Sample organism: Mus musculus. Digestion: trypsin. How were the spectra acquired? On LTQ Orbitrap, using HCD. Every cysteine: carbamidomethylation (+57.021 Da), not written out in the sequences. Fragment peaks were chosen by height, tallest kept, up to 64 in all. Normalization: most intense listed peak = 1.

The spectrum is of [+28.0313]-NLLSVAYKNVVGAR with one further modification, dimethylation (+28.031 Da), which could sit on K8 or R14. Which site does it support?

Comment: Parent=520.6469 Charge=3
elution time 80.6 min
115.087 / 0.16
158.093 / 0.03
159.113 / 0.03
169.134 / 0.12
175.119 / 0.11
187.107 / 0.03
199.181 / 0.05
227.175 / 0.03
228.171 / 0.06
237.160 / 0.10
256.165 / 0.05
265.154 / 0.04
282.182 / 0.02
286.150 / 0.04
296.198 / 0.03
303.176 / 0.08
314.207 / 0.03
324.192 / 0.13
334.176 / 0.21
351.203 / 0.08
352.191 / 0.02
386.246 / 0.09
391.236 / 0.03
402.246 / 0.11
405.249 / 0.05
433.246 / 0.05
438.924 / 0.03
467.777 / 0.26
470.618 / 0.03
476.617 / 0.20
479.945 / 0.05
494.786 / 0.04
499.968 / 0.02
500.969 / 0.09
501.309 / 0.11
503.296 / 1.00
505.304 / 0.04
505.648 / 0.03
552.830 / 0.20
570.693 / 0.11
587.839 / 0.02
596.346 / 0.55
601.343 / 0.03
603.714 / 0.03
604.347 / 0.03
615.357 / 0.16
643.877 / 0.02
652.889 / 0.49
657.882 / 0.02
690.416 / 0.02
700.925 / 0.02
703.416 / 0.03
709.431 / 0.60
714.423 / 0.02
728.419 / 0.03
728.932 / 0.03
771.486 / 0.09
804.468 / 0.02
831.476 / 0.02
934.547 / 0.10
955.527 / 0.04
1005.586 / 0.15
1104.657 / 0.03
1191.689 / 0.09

The position is K8, as in [+28.0313]-NLLSVAYK[+28.0313]NVVGAR. The site that agrees with y1 at 175.119, y3 at 303.176 and y4 at 402.246 is K8 and not R14.

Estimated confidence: good
Fragment assignments: 115.087 is a1 | 158.093 is y1-NH3 | 159.113 is internal-SV-CO | 175.119 is y1 | 187.107 is internal-SV | 199.181 is internal-LL-CO | 227.175 is internal-LL | 228.171 is a2 | 256.165 is b2 | 286.150 is y3-NH3 | 296.198 is internal-LLS-H2O | 303.176 is y3 | 314.207 is internal-LLS | 334.176 is internal-VAY | 386.246 is y7^2+ | 391.236 is internal-AYK[+28.0313] | 402.246 is y4 | 467.777 is y8^2+ | 494.786 is y9-NH3^2+ | 503.296 is y9^2+ | 552.830 is y10^2+ | 596.346 is y11^2+ | 615.357 is y6 | 643.877 is y12-H2O^2+ | 652.889 is y12^2+ | 709.431 is y13^2+ | 771.486 is y7 | 934.547 is y8 | 1005.586 is y9 | 1104.657 is y10 | 1191.689 is y11